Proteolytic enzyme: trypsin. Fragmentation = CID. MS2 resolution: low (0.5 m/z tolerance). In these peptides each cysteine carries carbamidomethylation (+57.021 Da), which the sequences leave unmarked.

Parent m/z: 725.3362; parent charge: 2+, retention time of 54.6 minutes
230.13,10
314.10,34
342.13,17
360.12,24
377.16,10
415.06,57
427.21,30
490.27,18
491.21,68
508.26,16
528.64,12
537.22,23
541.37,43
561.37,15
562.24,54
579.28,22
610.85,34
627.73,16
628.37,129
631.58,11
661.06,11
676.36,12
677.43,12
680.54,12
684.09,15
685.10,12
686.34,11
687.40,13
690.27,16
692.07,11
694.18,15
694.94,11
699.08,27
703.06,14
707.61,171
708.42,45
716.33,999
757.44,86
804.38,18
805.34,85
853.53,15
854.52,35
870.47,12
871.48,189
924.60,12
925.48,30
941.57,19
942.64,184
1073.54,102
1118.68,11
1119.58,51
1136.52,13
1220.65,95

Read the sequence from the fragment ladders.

The neutral mass is 1448.658 Da for the 2+ precursor at m/z 725.3362.

Take water plus a proton (19.018) as the start and read the y series from the C-terminus:
y(n) 314.10: +295.08 = an open gap
y(n) 427.21: +113.11 = L/I
y(n) 541.37: +114.16 = N
y(n) 628.37: +87.00 = S
y(n) 757.44: +129.07 = E
y(n) 871.48: +114.04 = N
y(n) 942.64: +71.16 = A
y(n) 1073.54: +130.90 = M
y(n) 1220.65: +147.11 = F
Step from the last y ion to MH+: 229.02 = a gap that may be D + N, or K/Q + T (this step gives no order)

Start at 1.007 (a proton) and follow the b series from the N-terminus:
b(n) 579.28: +578.27 = an open gap
b(n) 1136.52: +557.24 = an open gap
What remains between the final b ion and the whole peptide (MH+, less water)? 295.13 = an open gap

Reading, N- to C-terminus: {229.02}FMANESNL{295.08} (unresolved stretches are given as masses). Leu and Ile weigh the same, so both are written L.

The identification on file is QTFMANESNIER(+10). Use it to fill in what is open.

The gap of 229.02 is QT, calculated 229.106.
The gap of 295.08 is ER(+10), calculated 295.152.
Its calculated mass is 1448.659 Da, and the precursor gives 1448.658.

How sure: very strong
Fragment annotation:
ion	m/z
y2	314.10
b3-NH3	360.12
y3	427.21
b4-NH3	491.21
y9++	537.22
y4	541.37
b5-NH3	562.24
b5	579.28
y10++	610.85
y5	628.37
precursor-H2O++	716.33
y6	757.44
b7-NH3	805.34
y7-NH3	854.52
y7	871.48
y8-NH3	925.48
y8	942.64
y9	1073.54
b10-NH3	1119.58
b10	1136.52
y10	1220.65